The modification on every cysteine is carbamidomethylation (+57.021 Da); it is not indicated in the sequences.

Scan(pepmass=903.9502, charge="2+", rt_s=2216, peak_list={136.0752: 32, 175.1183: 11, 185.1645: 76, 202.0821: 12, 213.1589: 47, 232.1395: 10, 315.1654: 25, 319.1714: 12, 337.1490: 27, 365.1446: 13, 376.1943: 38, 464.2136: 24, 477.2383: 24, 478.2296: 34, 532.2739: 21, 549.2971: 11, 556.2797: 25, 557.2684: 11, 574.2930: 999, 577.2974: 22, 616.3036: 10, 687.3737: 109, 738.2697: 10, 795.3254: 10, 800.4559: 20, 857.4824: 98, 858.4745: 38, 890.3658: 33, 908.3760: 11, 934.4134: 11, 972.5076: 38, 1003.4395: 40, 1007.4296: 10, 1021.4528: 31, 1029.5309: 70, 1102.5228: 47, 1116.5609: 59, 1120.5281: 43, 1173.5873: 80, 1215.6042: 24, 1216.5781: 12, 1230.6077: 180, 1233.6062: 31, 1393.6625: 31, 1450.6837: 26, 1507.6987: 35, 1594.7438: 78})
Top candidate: IVSGGYGGSGDGLIPTGSGR
P(correct): 99%
Other possibilities: -
Formula: C76H123N23O28 | Monoisotopic mass: 1805.8908 Da | Precursor error: -2.7 ppm | Share of listed intensity explained: 88% | Bonds covered: 18 of 19 | From protein: Arfaptin-2 (ARFIP2, P53365) | Protein positions: 50-69 | Protein's organism: Homo sapiens | Stretches of unproven order: I1-V2
Fragment assignments: y1 (175.1183); y2 (232.1395); y3 (319.1714); y4 (376.1943); y5 (477.2383); y6 (574.2930); y7 (687.3737); y8 (800.4559); y9 (857.4824); y10 (972.5076); y11 (1029.5309); y12 (1116.5609); y13 (1173.5873); y14 (1230.6077); y15 (1393.6625); y16 (1450.6837); y17 (1507.6987); y18 (1594.7438); b2 (213.1589); b6 (577.2974); b12 (1007.4296); b13 (1120.5281); b14 (1233.6062); y6-H2O (556.2797); y6-NH3 (557.2684); b7-H2O (616.3036); b13-H2O (1102.5228); b14-H2O (1215.6042); a2 (185.1645); a6 (549.2971); int SGG (202.0821); int SGGY (365.1446); imm(Y) (136.0752)

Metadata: Species of origin: Homo sapiens. Peptide fragmentation: HCD.